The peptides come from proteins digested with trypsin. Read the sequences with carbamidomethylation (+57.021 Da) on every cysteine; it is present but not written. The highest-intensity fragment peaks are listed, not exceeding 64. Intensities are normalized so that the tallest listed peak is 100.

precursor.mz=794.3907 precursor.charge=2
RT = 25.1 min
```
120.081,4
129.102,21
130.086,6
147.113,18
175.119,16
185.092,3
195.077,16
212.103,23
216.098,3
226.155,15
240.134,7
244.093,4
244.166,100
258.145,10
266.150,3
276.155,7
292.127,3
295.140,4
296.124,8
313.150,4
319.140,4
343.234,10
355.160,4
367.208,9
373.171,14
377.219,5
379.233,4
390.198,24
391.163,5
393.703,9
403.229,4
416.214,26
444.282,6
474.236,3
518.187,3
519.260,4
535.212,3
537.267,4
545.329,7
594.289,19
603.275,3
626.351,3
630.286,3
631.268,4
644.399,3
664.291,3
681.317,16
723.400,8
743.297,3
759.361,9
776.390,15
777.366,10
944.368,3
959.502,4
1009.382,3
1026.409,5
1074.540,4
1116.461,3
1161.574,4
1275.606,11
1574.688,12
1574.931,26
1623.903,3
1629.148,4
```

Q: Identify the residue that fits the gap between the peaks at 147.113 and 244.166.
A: The distance between the peaks is 97.053, which fits the residue mass of proline (P), 97.053.

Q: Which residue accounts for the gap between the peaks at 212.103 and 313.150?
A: Gap 101.047: threonine (T), residue mass 101.048.

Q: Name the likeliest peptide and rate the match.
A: NPTNSDNSNVTTVPK, 90%

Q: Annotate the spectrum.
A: 129.102: y1-H2O+ | 130.086: y1-NH3+ | 147.113: y1+ | 195.077: b2-NH3+ | 212.103: b2+ | 226.155: y2-H2O+ | 244.166: y2+ | 295.140: b3-H2O+ | 296.124: b3-NH3+ | 313.150: b3+ | 343.234: y3+ | 416.214: internal-NVTT | 444.282: y4+ | 545.329: y5+ | 644.399: y6+ | 743.297: b7+ | 944.368: b9+ | 1026.409: b10-NH3+ | 1074.540: y10+ | 1161.574: y11+ | 1275.606: y12+

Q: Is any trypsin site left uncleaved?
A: No missed cleavages.